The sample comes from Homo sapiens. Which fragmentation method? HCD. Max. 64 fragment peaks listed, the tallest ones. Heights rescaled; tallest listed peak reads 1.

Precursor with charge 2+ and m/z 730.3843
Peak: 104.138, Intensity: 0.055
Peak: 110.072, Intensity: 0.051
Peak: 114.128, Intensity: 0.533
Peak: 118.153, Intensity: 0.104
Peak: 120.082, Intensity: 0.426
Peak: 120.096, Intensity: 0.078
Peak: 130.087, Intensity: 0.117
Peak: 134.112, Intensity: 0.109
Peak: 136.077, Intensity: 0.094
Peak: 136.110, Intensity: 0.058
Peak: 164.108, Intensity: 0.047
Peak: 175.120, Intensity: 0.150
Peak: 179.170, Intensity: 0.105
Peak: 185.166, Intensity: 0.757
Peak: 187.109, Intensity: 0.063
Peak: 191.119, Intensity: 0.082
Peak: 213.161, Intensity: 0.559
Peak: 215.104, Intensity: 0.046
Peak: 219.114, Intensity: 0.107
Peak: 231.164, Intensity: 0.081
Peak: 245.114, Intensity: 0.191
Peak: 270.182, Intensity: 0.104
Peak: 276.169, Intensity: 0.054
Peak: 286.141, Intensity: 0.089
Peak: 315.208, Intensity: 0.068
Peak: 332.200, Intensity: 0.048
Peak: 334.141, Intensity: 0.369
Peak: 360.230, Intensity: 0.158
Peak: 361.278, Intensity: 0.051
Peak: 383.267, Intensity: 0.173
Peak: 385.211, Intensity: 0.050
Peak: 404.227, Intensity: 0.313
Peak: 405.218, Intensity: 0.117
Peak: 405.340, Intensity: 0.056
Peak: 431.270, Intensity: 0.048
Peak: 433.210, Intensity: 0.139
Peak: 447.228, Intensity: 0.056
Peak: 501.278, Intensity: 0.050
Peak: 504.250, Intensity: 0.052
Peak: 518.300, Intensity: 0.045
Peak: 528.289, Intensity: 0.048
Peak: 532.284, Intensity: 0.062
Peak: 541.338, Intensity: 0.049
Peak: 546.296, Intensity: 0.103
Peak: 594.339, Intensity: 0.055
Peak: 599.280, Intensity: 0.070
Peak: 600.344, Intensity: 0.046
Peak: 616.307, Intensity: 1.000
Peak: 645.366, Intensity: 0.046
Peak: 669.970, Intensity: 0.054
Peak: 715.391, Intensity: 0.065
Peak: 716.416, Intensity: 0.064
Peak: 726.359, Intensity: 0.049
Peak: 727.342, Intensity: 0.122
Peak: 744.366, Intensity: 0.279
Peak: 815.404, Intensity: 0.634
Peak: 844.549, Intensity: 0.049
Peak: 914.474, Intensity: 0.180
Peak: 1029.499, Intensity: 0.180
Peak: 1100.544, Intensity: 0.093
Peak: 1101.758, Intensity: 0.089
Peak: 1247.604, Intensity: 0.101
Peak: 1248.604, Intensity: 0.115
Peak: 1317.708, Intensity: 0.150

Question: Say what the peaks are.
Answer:
120.082 immonium F
175.120 y(1)+
185.166 a(2)+
187.109 internal DV-CO
191.119 internal FA-CO
213.161 b(2)+
215.104 internal DV
219.114 internal FA
276.169 y(2)+
286.141 internal ADV
332.200 internal IFA
334.141 internal FAD
360.230 b(3)+
404.227 y(3)+
431.270 b(4)+
433.210 internal FADV
447.228 internal IFAD
518.300 a(5)+
528.289 b(5)-H2O+
546.296 b(5)+
599.280 y(5)-NH3+
616.307 y(5)+
645.366 b(6)+
726.359 y(6)-H2O+
727.342 y(6)-NH3+
744.366 y(6)+
815.404 y(7)+
914.474 y(8)+
1029.499 y(9)+
1100.544 y(10)+
1247.604 y(11)+
1248.604 y(11)+ isotope

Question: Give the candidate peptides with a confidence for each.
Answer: VIFADVAQPDQTR
Match confidence: firm

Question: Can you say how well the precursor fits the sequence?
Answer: From the calculated m/z, 730.3806, an error of +5.0 ppm follows.

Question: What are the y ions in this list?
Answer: y1, y2, y3, y5, y6, y7, y8, y9, y10 and y11.

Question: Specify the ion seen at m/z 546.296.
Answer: The peak at m/z 546.296 is assigned to b(5)+, which represents the first 5 residues (VIFAD), charge 1+.

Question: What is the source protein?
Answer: rRNA 2'-O-methyltransferase fibrillarin (FBL, P22087), residues 232 to 244.